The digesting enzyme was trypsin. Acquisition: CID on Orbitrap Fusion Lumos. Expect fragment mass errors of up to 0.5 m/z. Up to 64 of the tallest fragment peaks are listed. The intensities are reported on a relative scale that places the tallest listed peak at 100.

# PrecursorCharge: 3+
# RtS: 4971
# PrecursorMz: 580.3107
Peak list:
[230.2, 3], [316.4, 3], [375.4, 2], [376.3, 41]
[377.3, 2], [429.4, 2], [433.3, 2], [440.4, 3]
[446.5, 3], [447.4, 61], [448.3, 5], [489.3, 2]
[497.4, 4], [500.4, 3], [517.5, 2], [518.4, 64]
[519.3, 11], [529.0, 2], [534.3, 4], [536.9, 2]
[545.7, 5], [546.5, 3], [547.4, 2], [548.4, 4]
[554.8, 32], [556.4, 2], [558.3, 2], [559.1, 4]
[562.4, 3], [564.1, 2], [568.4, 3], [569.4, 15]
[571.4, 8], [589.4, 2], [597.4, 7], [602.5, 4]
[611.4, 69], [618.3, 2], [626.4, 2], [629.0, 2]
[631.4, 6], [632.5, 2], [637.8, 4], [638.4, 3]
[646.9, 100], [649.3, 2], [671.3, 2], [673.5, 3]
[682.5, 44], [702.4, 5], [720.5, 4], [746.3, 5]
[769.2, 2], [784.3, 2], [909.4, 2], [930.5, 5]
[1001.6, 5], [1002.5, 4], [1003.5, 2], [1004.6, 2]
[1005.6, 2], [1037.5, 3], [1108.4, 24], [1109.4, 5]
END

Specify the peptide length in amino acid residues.
It has 14 residues.

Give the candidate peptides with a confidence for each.
NSTTDQVYQAIAAK[+229.1629]
Reliability: 99%

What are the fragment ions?
376.3 is y(1), 447.4 is y(2), 518.4 is y(3), 631.4 is y(4), 702.4 is y(5), 497.4 is y(7)^2+, 746.3 is b(7), 909.4 is b(8), 1037.5 is b(9), 1108.4 is b(10), 554.8 is b(10)^2+, 646.9 is b(12)^2+, 682.5 is b(13)^2+, 500.4 is y(3)-H2O, 377.3 is y(1) isotope, 448.3 is y(2) isotope, 632.5 is y(4) isotope, 1109.4 is b(10) isotope

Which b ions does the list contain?
b7, b8, b9, b10, b12 and b13.

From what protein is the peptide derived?
Sorting nexin-27 (SNX27, Q96L92), residues 294 to 307.

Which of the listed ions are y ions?
y1, y2, y3, y4, y5 and y7.

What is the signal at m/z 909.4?
You are looking at b(8) at m/z 909.4, which corresponds to the first 8 residues (NSTTDQVY), charge 1+.